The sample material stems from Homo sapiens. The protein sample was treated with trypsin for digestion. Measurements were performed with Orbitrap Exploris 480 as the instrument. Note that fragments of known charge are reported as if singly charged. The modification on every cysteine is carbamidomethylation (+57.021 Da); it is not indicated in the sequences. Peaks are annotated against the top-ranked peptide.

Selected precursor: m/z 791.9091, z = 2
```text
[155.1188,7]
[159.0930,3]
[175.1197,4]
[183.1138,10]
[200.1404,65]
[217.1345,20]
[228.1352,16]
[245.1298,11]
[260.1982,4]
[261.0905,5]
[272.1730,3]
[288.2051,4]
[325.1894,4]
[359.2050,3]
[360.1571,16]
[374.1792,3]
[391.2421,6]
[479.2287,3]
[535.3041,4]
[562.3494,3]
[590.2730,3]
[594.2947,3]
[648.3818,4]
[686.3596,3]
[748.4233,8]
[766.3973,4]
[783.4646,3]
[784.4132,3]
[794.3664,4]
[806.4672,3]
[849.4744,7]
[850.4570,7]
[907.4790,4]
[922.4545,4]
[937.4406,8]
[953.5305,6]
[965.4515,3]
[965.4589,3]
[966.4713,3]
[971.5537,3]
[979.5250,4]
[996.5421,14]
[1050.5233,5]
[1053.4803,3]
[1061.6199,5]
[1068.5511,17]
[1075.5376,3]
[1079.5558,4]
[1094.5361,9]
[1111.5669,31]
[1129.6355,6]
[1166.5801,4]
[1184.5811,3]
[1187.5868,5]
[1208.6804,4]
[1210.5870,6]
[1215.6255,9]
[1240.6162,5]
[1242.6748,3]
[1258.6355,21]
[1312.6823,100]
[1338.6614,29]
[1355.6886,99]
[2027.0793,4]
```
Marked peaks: 260.1982: y2, 391.2421: y3, 748.4233: y5, 849.4744: y6, 996.5421: y7, 1111.5669: y8, 1258.6355: y9, 1355.6886: y10, 228.1352: b2, 325.1894: b3, 1094.5361: y8-NH3, 1240.6162: y9-H2O, 1338.6614: y10-NH3, 200.1404: a2, 217.1345: internal PF-CO, 245.1298: internal PF, 360.1571: internal PFD, 159.0930: imm. W
Rank 1: NLPFDFTWK(+43.01)MLK
ID confidence: 90%
Chemical formula: C76H111N17O18S; Theoretical neutral mass: 1581.8014 Da; Cleavages seen: 8 of 11; Taxon: Homo sapiens; Measured neutral mass: 1581.804 Da